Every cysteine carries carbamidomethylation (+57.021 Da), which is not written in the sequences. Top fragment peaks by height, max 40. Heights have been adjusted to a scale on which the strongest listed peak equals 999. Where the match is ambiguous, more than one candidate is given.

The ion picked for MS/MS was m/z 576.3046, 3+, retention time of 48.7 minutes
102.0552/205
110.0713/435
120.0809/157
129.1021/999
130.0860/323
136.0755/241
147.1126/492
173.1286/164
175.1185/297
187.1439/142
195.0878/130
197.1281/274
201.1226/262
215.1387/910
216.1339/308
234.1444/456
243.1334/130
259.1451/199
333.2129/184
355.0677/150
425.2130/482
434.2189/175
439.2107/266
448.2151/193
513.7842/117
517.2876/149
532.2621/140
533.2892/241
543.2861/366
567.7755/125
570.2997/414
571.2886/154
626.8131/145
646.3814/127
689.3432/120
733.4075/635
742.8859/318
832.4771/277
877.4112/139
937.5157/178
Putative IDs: {"ELSKQDGHVSLAEVSK": "confident, 99%"}
Elemental formula: C73H123N21O27; Monoisotopic mass: 1725.8897 Da; Share of listed intensity explained: 74%; Cleavages seen: 10 of 15; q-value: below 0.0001; Species: Mus musculus; Observed mass: 1725.892 Da
Peak annotations:
- a(1)+, 102.0552
- imm. H, 110.0713
- y(1)-H2O+, 129.1021
- y(1)-NH3+, 130.0860
- y(1)+, 147.1126
- internal-LS-CO, 173.1286
- internal-GH, 195.0878
- internal-LS, 201.1226
- a(2)+, 215.1387
- y(2)-H2O+, 216.1339
- y(2)+, 234.1444
- b(2)+, 243.1334
- y(3)+, 333.2129
- b(8)-H2O++, 439.2107
- b(8)++, 448.2151
- y(10)++, 513.7842
- b(10)-H2O++, 532.2621
- y(5)+, 533.2892
- p-H2O+++, 570.2997
- y(11)++, 571.2886
- y(12)-NH3++, 626.8131
- y(6)+, 646.3814
- b(13)-NH3++, 689.3432
- y(7)+, 733.4075
- y(14)++, 742.8859
- y(8)+, 832.4771
- b(8)-H2O+, 877.4112

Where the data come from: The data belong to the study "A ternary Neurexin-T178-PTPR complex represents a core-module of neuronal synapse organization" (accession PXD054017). Species in the dataset: Mus musculus and Rattus norvegicus. Sample conditions: material: brain membrane fraction; treatment: none (input membranes); method: Q Exactive HF-X, HCD top25. Protein digestion was performed with trypsin. Fragmentation = HCD.